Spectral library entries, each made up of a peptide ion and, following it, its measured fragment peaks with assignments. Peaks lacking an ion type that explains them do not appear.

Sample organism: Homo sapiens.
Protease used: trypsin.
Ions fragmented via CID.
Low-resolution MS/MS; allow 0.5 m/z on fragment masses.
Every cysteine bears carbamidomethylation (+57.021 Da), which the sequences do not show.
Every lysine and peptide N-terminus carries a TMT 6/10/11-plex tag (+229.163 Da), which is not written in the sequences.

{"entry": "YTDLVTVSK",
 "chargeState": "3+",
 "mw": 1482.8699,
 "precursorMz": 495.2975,
 "peak_list": [[332.32, 18, "y4++"], [376.22, 43, "y1+"], [377.29, 9, "y1+ M+1"], [393.17, 3, "b1+"], [452.75, 32, "b6-H2O++"], [461.85, 23, "b6++"], [463.27, 100, "y2+"], [464.35, 12, "y2+ M+1"], [489.31, 15, "precursor-H2O+++"], [502.38, 47, "b7-H2O++"], [511.39, 21, "b7++"], [554.86, 44, "b8++"], [562.27, 11, "y3+"], [722.18, 9, "b4+"], [821.28, 14, "b5+"], [822.33, 4, "b5+ M+1"], [904.36, 11, "b6-H2O+"], [905.43, 3, "b6-H2O+ M+1"], [922.40, 4, "b6+"]]}
Probability: 99%

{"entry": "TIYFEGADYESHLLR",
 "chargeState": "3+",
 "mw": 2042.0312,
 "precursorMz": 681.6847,
 "peak_list": [[401.24, 25, "y3+"], [444.18, 20, "b2+"], [459.14, 23, "y7++"], [516.90, 26, "y8++"], [538.22, 31, "y4+"], [580.78, 50, "y10++"], [589.29, 19, "b3-H2O+"], [607.29, 69, "b3+"], [754.28, 100, "y6+ or b4+"], [878.32, 35, "b13++"], [883.34, 55, "b5+"], [884.39, 33, "b5+ M+1"], [940.30, 21, "b6+"], [1032.31, 22, "y8+"], [1126.35, 34, "b8+"]]}
Probability: 99%

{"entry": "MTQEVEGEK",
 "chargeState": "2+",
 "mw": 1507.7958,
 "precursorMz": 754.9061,
 "peak_list": [[361.20, 22, "b1+"], [376.24, 40, "y1+"], [462.18, 14, "b2+"], [505.27, 9, "y2+"], [562.24, 82, "y3+ or a3+"], [572.23, 6, "b3-H2O+"], [590.16, 19, "b3+"], [673.31, 10, "y4-H2O+"], [691.25, 54, "y4+"], [692.32, 6, "y4+ M+1"], [701.23, 4, "b4-H2O+"], [719.22, 59, "b4+"], [720.39, 12, "b4+ M+1"], [746.02, 100, "precursor-H2O++"], [790.31, 44, "y5+"], [791.39, 6, "y5+ M+1"], [818.29, 32, "b5+"], [819.43, 4, "b5+ M+1"], [901.33, 6, "y6-H2O+"], [919.39, 28, "y6+"], [947.34, 58, "b6+"], [948.47, 7, "b6+ M+1"], [1004.34, 8, "b7+"], [1047.58, 18, "y7+"], [1133.43, 26, "b8+"], [1134.54, 9, "b8+ M+1"], [1148.69, 45, "y8+"]]}
Probability: 99%

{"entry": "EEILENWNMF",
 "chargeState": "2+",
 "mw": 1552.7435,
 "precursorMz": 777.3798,
 "peak_list": [[411.16, 17, "y3+"], [488.21, 17, "b2+"], [597.19, 22, "y4+"], [601.20, 46, "b3+"], [602.16, 15, "b3+ M+1"], [711.25, 49, "y5+"], [712.23, 13, "y5+ M+1"], [714.32, 64, "b4+"], [768.52, 100, "precursor-H2O++"], [840.22, 28, "y6+"], [843.31, 76, "b5+"], [953.25, 24, "y7+"], [954.16, 11, "y7+ M+1"], [957.30, 47, "b6+"], [958.33, 18, "b6+ M+1"], [1143.53, 48, "b7+"], [1257.62, 35, "b8+"], [1258.62, 11, "b8+ M+1"]]}
Probability: 99%